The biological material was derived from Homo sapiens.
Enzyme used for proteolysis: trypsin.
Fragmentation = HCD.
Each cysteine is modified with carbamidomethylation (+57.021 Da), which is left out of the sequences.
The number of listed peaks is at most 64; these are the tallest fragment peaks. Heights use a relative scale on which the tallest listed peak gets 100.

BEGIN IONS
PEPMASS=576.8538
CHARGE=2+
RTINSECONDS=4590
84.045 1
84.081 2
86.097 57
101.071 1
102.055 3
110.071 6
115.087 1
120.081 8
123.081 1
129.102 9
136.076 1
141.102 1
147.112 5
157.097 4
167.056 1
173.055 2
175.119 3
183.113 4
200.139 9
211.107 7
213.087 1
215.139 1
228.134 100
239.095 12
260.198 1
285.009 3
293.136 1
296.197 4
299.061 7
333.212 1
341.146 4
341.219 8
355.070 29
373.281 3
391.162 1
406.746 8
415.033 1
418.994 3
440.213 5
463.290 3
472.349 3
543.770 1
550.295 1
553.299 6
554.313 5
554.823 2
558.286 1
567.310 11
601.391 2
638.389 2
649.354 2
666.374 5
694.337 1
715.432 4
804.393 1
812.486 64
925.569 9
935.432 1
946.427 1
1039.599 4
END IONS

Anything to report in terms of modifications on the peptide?
No, nothing to report.

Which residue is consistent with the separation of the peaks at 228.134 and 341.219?
The gap is 113.085, which matches leucine or isoleucine (L/I), residue mass 113.084.

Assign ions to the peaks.
| m/z | ion |
|---|---|
| 147.112 | y(1) +K |
| 260.198 | y(2) +L |
| 373.281 | y(3) +L |
| 472.349 | y(4) +V |
| 601.391 | y(5) +E |
| 715.432 | y(6) +N |
| 812.486 | y(7) +P |
| 406.746 | y(7) 2+ |
| 925.569 | y(8) +I |
| 463.290 | y(8) 2+ |
| 1039.599 | y(9) +N |
| 228.134 | b(2) +IN |
| 341.219 | b(3) +I |
| 129.102 | y(1)-H2O |
| 211.107 | b(2)-NH3 |
| 200.139 | a(2) |
| 341.146 | internal PNE |
| 440.213 | internal PNEV |
| 553.299 | internal PNEVL |
| 84.045 | immonium E-H2O |
| 84.081 | immonium K-NH3 |
| 86.097 | immonium L/I |
| 102.055 | immonium E |

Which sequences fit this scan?
1. INIPNEVLLK: near certain

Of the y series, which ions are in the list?
y1, y2, y3, y4, y5, y6, y7, y8 and y9.

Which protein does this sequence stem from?
Zinc finger protein 518A (ZNF518A, Q6AHZ1), residues 55 to 64.

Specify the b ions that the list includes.
b2 and b3.